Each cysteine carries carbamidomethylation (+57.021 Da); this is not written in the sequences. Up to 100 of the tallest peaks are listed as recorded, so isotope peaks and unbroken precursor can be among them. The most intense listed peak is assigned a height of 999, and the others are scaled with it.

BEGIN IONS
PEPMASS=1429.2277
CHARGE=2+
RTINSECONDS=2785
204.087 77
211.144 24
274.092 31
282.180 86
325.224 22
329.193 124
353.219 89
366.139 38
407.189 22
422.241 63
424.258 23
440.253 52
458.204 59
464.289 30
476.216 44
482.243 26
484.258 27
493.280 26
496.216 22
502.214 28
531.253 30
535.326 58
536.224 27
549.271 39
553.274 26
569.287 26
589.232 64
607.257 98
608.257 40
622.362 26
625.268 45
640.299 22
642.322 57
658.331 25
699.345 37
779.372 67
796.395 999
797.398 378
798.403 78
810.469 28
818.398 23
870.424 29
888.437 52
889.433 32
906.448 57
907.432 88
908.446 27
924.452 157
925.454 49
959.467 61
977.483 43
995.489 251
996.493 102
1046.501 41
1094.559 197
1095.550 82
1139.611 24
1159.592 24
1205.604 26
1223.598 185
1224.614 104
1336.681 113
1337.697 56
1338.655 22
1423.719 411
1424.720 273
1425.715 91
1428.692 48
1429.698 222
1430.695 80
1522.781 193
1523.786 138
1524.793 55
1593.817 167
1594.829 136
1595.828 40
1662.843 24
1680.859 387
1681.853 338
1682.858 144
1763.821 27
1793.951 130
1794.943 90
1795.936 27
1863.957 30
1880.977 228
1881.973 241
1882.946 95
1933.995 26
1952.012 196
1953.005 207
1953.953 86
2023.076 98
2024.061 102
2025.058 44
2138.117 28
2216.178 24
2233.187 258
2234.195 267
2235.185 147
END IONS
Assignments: 329.19 y3 +GPR, 642.32 y6 +PSE, 699.35 y7 +G, 796.40 y8 +P, 924.45 y9 +Q, 995.49 y10 +A, 1094.56 y11 +V, 1223.60 y12 +E, 1336.68 y13 +L, 1423.72 y14 +S, 1522.78 y15 +V, 1593.82 y16 +A, 1680.86 y17 +S, 1793.95 y18 +I, 1880.98 y19 +S, 1952.01 y20 +A, 2023.08 y21 +A, 2233.19 y23 +PL, 407.19 b4, 625.27 b6 +SM, 906.45 b9 +PLA, 977.48 b10 +A, 1934.00 b20, 779.37 y8-NH3, 907.43 y9-NH3, 1205.60 y12-H2O, 1662.84 y17-H2O, 1863.96 y19-NH3, 2216.18 y23-NH3, 476.22 b5-H2O, 607.26 b6-H2O, 888.44 b9-H2O, 959.47 b10-H2O, 1046.50 b11-H2O, 1159.59 b12-H2O, 211.14 int. PL, 282.18 int. PLA, 353.22 int. PLAA, 440.25 int. PLAAS, 608.26 b6-H2O 13C, 797.40 y8 13C, 798.40 y8 13C2, 889.43 b9-H2O 13C, 925.45 y9 13C, 996.49 y10 13C, 1424.72 y14 13C, 1425.72 y14 13C2, 1523.79 y15 13C, 1524.79 y15 13C2, 1594.83 y16 13C, 1595.83 y16 13C2, 1681.85 y17 13C, 1682.86 y17 13C2, 1794.94 y18 13C, 1795.94 y18 13C2, 1881.97 y19 13C, 1953.01 y20 13C, 2234.20 y23 13C, 2235.19 y23 13C2
First choice: ATFSSMPLAASISAVSLEVAQPGPSEGPR, probability 0.99
Modifications: none
Error: +2.8 ppm
Cleavages seen: 19 of 28
Precursor neutral mass: 2856.441 Da

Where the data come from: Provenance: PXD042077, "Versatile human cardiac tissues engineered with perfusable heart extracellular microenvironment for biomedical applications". Sample species: Sus scrofa domesticus. Recorded for this sample: material: decellularized heart extracellular matrix hydrogel. Proteolysis: trypsin. Measured on Q Exactive HF (HCD).